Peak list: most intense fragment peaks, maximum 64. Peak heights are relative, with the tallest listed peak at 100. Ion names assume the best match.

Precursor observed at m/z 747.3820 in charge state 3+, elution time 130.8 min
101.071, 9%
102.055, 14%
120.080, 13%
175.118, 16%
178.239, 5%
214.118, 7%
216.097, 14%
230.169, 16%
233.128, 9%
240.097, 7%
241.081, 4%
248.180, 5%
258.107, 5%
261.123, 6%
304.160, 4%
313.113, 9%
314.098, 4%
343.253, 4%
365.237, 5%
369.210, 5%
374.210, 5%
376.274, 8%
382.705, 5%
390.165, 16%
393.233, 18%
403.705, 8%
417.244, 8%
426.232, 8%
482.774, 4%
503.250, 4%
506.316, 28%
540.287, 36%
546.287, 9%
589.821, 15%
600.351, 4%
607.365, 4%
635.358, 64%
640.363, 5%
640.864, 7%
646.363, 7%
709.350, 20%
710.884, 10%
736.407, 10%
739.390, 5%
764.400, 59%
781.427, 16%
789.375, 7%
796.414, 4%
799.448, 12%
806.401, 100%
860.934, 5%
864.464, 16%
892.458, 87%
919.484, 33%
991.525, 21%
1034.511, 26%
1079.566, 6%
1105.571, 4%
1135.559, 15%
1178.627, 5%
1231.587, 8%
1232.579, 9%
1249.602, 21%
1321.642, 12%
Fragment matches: y1 175.118, y2 304.160, y3 417.244, y4 546.287, y5 709.350, y6 806.401, y6^2 403.705, y7 919.484, y8 1034.511, y9 1135.559, y10 1249.602, b1 393.233, b2 506.316, b3 635.358, b4 764.400, b5 892.458, b6 991.525, b7 1105.571, b9 1321.642, y6-NH3 789.375, y10-H2O 1231.587, y10-NH3 1232.579, a1 365.237, a3 607.365, a4 736.407, a5 864.464, internal VN 214.118, internal NT 216.097, internal PY-CO 233.128, internal EQ-H2O 240.097, internal EQ 258.107, internal PY 261.123, internal PYE 390.165, internal LPYE 503.250, Imm-Q 101.071, Imm-E 102.055, whole tag 230.169
Top candidate: (tmt)-YLEEQVNTDLPYEIER
Estimated confidence: 99%
Modifications: a TMT 6/10/11-plex tag on the N-terminus; Monoisotopic mass: 2239.1211 Da; Precursor mass error: +1.4 ppm; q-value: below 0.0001; From protein: Phosphoenolpyruvate carboxykinase, cytosolic [GTP] (PCK1, A0ABI7WKA3); Position in protein: 595-610; Species: Felis catus; Order not shown by the fragments: none

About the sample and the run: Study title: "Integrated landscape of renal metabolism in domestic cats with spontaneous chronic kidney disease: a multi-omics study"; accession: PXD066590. In terms of species, the sample is from Felis catus. Cleavage enzyme: trypsin. The data come from Orbitrap Fusion Lumos.